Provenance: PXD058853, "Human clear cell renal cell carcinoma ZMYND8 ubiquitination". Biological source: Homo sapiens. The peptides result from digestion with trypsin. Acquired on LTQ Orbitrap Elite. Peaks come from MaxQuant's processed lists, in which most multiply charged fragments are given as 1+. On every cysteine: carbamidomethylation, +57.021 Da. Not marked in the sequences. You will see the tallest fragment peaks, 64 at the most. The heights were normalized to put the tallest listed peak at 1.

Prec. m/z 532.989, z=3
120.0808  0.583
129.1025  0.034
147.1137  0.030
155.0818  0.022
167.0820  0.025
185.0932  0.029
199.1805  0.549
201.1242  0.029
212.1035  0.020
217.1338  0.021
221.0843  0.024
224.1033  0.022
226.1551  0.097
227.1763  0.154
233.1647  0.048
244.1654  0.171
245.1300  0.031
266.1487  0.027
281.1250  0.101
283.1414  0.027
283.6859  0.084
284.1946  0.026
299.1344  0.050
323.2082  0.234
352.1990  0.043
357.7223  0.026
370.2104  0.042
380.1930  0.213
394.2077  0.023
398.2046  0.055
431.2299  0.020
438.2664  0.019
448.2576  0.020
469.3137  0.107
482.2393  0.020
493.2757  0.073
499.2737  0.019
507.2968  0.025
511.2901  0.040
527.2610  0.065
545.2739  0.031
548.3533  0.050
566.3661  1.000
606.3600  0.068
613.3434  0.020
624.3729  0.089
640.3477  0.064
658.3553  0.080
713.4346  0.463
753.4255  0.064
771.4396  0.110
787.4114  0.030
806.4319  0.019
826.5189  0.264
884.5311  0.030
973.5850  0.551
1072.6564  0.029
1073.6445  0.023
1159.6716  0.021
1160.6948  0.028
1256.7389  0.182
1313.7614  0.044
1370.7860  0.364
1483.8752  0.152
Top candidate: ILGGPSVFIFPPKPK
Confidence: almost certain
Could also be: none
Elemental formula: C80H125N17O17; Theoretical neutral mass: 1595.9439 Da; Backbone bonds with an ion: 13 of 14; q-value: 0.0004
Explained peaks: y(1) at 147.1137; y(2) at 244.1654; y(4) at 469.3137; y(5) at 566.3661; y(5)(2+) at 283.6859; y(6) at 713.4346; y(7) at 826.5189; y(8) at 973.5850; y(9) at 1072.6564; y(11) at 1256.7389; y(12) at 1313.7614; y(13) at 1370.7860; y(14) at 1483.8752; b(2) at 227.1763; b(3) at 284.1946; b(5) at 438.2664; b(7) at 624.3729; b(8) at 771.4396; b(9) at 884.5311; y(1)-H2O at 129.1025; y(2)-H2O at 226.1551; b(4)-H2O at 323.2082; b(6)-H2O at 507.2968; b(7)-H2O at 606.3600; b(8)-H2O at 753.4255; a(2) at 199.1805; int. GP at 155.0818; int. PS-H2O at 167.0820; int. PS at 185.0932; int. GGP at 212.1035; int. FP-CO at 217.1338; int. FP at 245.1300; int. GGPS at 299.1344; int. PSVF at 431.2299; imm(F) at 120.0808